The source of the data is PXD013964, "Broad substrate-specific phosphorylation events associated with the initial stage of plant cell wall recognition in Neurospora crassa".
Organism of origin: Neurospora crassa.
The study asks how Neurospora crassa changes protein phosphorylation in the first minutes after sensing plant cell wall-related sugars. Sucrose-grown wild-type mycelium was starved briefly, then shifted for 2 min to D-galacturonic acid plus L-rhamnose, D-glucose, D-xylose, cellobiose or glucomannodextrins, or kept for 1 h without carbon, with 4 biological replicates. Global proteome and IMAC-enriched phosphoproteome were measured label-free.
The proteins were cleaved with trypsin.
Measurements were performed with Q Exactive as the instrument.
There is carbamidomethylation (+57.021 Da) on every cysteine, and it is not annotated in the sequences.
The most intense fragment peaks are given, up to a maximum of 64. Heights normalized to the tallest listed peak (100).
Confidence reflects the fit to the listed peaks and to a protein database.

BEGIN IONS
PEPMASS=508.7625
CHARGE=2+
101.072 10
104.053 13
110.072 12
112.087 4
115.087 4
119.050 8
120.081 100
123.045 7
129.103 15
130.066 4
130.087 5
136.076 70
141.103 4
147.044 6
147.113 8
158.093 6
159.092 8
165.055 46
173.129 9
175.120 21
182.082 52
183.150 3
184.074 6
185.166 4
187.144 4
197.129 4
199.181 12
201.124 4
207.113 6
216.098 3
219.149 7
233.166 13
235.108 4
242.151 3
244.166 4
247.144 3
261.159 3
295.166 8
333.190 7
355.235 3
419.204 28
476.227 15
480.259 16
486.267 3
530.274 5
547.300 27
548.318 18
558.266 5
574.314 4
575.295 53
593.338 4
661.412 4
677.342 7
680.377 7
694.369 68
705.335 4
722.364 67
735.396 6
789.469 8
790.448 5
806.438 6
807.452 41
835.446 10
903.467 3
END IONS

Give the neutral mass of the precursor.
Mass (neutral) 1015.510 Da, computed as (m/z − 1.00728) × 2.

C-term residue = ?
Y, tyrosine.

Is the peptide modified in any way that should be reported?
No, there is none to report.

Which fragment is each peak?
y1 +Y 182.082
y2 +L 295.166
b3 +RFD 419.204
b4 +G 476.227
b5 +V 575.295
b6 +F 722.364
b7 +L 835.446
b5-NH3 558.266
b6-NH3 705.335
a5 547.300
a6 694.369
a7 807.452
internal-VF-CO 219.149
internal-FL-CO 233.166
internal-VF 247.144
internal-FL 261.159
immonium R-NH3 112.087
immonium F 120.081
immonium Y 136.076

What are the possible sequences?
RFDGVFLY
Certainty: 98%

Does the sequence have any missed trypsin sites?
1, located after R1.

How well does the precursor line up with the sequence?
The error is -2.2 ppm, given a calculated m/z of 508.7636.

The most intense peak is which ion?
m/z 120.081 = immonium F; the immonium ion of phenylalanine.

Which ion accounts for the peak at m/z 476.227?
Peak m/z 476.227 -> b4: the first 4 residues (RFDG), charge 1+.